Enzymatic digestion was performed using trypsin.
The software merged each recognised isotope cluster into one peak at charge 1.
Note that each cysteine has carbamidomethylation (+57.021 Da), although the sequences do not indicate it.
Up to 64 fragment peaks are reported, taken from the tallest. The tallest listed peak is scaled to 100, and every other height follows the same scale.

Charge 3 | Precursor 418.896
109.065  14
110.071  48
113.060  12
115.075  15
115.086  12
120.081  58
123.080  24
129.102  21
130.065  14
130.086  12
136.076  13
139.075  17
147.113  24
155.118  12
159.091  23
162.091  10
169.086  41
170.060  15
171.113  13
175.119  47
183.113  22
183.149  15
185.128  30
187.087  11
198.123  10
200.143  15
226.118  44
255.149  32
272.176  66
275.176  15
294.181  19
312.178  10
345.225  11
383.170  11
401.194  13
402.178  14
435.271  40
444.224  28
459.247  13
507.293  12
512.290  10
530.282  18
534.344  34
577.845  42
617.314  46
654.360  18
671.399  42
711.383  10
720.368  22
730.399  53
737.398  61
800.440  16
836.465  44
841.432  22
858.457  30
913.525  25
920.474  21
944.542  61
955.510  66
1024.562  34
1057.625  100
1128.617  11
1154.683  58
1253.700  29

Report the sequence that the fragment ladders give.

The neutral mass calculated from the precursor m/z 418.896 and charge 3+ is 1253.666 Da.

Stepping through the y ions from the C-terminus, beginning from water plus a proton (19.018):
y1 175.119: +156.101 = R
y2 312.178: +137.059 = H
y3 459.247: +147.069 = F
y4 530.282: +71.035 = A
y5 617.314: +87.032 = S
y6 730.399: +113.085 = L/I
y7 858.457: +128.058 = Q
y8 955.510: +97.053 = P
Gap from the last y ion to MH+: 299.16 = a gap, perhaps L/I + W

Result: [299.16 Da]PQLSAFHR, incomplete where a mass is shown. L = Leu or Ile.

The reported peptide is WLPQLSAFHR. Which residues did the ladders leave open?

299.16: WL, 299.163 by calculation
The whole peptide comes to 1253.667 Da, against 1253.666 measured.

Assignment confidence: 0.99
Peaks accounted for:
  272.176 a2
  955.510 y8
  120.081 immonium F
  730.399 y6
  110.071 immonium H
  175.119 y1
  617.314 y5
  858.457 y7
  159.091 immonium W
  841.432 y7-NH3
  530.282 y4
  459.247 y3
  312.178 y2